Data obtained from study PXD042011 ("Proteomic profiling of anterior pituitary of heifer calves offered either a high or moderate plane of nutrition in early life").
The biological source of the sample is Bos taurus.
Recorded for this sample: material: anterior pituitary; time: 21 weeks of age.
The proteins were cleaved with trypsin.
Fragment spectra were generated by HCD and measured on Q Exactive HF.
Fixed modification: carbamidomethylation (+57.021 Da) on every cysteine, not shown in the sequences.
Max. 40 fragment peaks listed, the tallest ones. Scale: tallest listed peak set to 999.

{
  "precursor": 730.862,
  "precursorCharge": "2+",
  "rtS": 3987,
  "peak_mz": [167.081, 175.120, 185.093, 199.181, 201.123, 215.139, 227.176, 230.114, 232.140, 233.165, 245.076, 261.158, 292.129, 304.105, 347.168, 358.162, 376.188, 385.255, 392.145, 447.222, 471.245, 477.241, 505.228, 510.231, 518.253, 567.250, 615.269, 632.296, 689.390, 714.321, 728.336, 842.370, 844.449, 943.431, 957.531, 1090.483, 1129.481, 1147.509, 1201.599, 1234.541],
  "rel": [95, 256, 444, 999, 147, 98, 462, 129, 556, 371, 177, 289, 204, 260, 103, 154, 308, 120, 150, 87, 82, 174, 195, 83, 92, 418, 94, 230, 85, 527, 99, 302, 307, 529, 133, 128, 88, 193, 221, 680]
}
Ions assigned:
175.12: y_1
199.18: a_2
201.12: internal LS
227.18: b_2
230.11: internal TQ
232.14: y_2
292.13: internal SGF
347.17: y_3
510.23: y_4
567.25: y_5
714.32: y_6
842.37: y_7
943.43: y_8
1090.48: y_9
1147.51: y_10
1234.54: y_11
Top candidate: LLSGFTQFGYDGR [confident, 99%]
Backbone bonds with an ion: 11 of 12
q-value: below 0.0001
Order not shown by the fragments: none